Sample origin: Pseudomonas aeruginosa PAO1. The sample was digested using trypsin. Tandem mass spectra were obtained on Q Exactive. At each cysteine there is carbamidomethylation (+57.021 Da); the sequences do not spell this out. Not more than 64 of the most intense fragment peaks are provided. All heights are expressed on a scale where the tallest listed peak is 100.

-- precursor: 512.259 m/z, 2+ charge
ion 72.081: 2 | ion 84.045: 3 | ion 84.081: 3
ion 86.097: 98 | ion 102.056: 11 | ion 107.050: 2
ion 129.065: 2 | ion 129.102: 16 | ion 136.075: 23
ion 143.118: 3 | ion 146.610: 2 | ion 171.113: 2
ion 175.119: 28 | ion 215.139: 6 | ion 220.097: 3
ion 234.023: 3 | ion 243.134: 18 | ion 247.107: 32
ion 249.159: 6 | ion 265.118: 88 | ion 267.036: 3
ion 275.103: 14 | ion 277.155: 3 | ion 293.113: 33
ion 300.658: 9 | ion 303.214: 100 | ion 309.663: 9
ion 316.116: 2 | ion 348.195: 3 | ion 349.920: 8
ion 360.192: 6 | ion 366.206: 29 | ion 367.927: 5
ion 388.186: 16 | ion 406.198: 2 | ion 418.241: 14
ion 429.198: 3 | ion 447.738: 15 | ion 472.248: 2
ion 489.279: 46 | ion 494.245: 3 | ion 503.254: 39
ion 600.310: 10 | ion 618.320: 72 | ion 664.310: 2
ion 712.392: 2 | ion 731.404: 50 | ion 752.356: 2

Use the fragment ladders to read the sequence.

The precursor sits at m/z 512.259 with charge 2+, so the neutral mass is 1022.503 Da.

y ions: C-terminus first, starting mass water plus a proton (19.018):
y1 175.119: +156.101 = R
y2 303.214: +128.095 = K
y3 418.241: +115.027 = D
y4 489.279: +71.038 = A
y5 618.320: +129.041 = E
y6 731.404: +113.084 = L/I
From the end of the y ladder to the whole peptide (MH+): 292.11 = possibly E + Y

The b ions, taken from the N-terminus, build up from a proton (1.007):
b2 293.113: +292.106 = possibly E + Y
b3 406.198: +113.085 = L/I

What the steps support is <292.106>LEADKR; they leave the rest open. I and L are not distinguished.

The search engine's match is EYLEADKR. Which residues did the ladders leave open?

EY weighs 292.106, for the gap of 292.106.
Whole peptide: calculated 1022.503 Da, measured 1022.503.

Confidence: almost certain, 99%
Ion assignments: 303.214 [y2], 86.097 [imm(L/I)], 265.118 [a2], 618.320 [y5], 731.404 [y6], 489.279 [y4], 503.254 [p-H2O^2+], 293.113 [b2], 366.206 [y6^2+], 175.119 [y1], 136.075 [imm(Y)], 243.134 [int LE], 388.186 [b3-H2O], 447.738 [y7^2+], 418.241 [y3], 275.103 [b2-H2O], 102.056 [a1], 600.310 [y5-H2O], 300.658 [y5-H2O^2+], 309.663 [y5^2+], 215.139 [int LE-CO], 249.159 [int YL-CO], 84.081 [imm(K-NH3)], 84.045 [imm(E-H2O)], 429.198 [int LEAD], 277.155 [int YL], 406.198 [b3], 316.116 [int EAD], 472.248 [y4-NH3]